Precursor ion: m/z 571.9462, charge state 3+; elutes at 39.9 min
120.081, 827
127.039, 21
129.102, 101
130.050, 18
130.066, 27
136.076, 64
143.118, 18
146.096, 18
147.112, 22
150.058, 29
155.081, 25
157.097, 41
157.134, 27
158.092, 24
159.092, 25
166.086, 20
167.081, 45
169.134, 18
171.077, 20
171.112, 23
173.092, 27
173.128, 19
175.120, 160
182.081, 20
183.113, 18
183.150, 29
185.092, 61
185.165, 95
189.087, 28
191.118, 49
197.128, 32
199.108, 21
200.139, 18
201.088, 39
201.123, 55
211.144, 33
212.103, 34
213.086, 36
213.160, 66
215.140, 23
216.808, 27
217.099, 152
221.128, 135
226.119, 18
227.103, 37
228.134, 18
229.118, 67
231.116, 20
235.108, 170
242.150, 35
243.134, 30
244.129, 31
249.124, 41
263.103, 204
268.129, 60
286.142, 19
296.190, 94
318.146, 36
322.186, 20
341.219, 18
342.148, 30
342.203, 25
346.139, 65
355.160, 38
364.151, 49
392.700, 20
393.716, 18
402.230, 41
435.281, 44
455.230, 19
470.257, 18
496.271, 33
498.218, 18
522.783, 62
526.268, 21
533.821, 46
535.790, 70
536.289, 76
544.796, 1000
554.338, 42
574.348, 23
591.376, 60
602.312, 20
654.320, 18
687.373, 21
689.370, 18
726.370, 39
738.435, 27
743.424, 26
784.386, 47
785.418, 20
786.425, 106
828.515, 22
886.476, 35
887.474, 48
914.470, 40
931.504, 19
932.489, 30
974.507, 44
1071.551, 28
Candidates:
* FDTFDPSTPDRLFR [0.99]
Formula: C78H112N20O24 | Calculated mass: 1712.8158 Da | Error: +0.5 ppm | Bonds covered: 9 of 13 | Peptide ends: one end was not made by the enzyme | Order not shown by the fragments: F1-D2, S7-T8, P9-D10, R11-L12
Assignments: 544.796 y9 2+ | 120.081 immonium F | 263.103 b2 | 235.108 a2 | 175.120 y1 | 221.128 int. TF-CO | 786.425 y6-NH3 | 296.190 y4 2+ | 536.289 y9-NH3 2+ | 535.790 y9-H2O 2+ | 346.139 b3-H2O | 185.092 int. PS | 268.129 int. PST-H2O | 591.376 y4 | 364.151 b3 | 887.474 y7-NH3 | 167.081 int. PS-H2O | 974.507 y8-NH3 | 157.097 int. PS-CO | 402.230 y6 2+ | 249.124 int. TF | 726.370 y12 2+ | 213.086 int. DP | 496.271 y8 2+ | 1071.551 y9-NH3 | 189.087 int. ST | 158.092 y1-NH3 | 574.348 y4-NH3 | 171.112 int. TP-CO | 199.108 int. TP | 322.186 y2 | 171.077 int. ST-H2O | 602.312 y10 2+ | 286.142 int. PST | 393.716 y6-NH3 2+ | 689.370 y5-NH3 | 498.218 int. PSTPD | 654.320 int. PSTPDR

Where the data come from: The sample: organism: Alternaria alternata; material: resting conidia. The protease used was trypsin. For these measurements the instrument was Q Exactive.